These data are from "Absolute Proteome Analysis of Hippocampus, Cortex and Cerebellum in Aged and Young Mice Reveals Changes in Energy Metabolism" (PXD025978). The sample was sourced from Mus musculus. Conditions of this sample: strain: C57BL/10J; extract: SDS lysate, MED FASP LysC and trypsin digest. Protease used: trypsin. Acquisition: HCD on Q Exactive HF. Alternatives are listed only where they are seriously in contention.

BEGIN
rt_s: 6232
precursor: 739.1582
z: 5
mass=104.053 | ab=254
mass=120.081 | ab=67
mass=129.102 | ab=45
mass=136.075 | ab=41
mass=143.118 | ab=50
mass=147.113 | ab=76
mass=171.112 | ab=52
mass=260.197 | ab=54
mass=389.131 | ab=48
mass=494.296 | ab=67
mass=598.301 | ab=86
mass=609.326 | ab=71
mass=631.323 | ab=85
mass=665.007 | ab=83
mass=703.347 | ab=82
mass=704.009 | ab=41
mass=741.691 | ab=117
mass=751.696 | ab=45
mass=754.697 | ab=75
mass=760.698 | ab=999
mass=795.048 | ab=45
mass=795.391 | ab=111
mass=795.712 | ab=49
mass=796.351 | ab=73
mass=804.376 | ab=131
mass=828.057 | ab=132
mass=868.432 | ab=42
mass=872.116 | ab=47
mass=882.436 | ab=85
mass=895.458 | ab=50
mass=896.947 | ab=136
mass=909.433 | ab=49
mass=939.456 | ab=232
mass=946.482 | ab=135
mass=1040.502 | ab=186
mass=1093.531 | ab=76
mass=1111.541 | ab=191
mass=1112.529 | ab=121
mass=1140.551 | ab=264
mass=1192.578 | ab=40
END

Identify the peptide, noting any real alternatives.
ADRAGVLAGHDNRVSCLGVTDDGMAVATGSWDSFLK - 0.99

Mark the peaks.
imm(M) = 104.053, imm(F) = 120.081, y1-H2O+ = 129.102, int LG-CO = 143.118, y1+ = 147.113, int LG = 171.112, y2+ = 260.197, int TDDG = 389.131, y4+ = 494.296, b18+++ = 598.301, y5+ = 609.326, b19+++ = 631.323, b20+++ = 665.007, b21+++ = 703.347, b22+++ = 741.691, b23+++ = 760.698, b24+++ = 804.376, b25+++ = 828.057, b17++ = 868.432, y7+ = 882.436, b18++ = 896.947, y8+ = 939.456, b19++ = 946.482, y9+ = 1040.502, y32+++ = 1093.531, y10+ = 1111.541, b23++ = 1140.551

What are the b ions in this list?
b17, b18, b19, b20, b21, b22, b23, b24 and b25.

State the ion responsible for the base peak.
Identity of m/z 760.698: b23+++ - the first 23 residues (ADRAGVLAGHDNRVSCLGVTDDG), charge 3+.

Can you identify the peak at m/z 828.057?
The peak at m/z 828.057 is b25+++: the first 25 residues (ADRAGVLAGHDNRVSCLGVTDDGMA), charge 3+.

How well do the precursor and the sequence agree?
Since the calculated m/z is 739.1577, the error works out to +0.7 ppm.